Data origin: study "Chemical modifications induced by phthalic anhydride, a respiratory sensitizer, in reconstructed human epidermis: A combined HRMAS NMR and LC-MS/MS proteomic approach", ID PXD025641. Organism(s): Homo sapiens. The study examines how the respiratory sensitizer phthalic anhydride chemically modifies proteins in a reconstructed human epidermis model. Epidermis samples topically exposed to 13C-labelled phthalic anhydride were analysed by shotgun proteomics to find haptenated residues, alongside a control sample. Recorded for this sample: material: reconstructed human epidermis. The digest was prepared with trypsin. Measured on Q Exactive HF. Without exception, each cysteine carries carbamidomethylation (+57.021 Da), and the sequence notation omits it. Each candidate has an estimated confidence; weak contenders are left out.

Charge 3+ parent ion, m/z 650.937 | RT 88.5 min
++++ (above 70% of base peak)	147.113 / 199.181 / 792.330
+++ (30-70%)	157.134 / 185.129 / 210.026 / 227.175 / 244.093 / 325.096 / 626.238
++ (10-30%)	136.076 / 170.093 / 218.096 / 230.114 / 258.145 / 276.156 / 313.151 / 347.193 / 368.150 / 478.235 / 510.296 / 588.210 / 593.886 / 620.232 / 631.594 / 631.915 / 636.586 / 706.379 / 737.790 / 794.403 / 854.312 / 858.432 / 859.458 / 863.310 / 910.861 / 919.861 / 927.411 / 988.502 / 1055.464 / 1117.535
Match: ILNEMRDQYEQMAEK and an iron(III) ion in place of three protons (+52.911 Da), position not fixed by the fragments (weak)
Observed mass: 1949.789 Da
Explained peaks: [(199.18, "a2"), (147.11, "y1"), (227.18, "b2"), (347.19, "y3"), (258.15, "y2-H2O"), (136.08, "imm. Y"), (276.16, "y2"), (478.24, "y4")]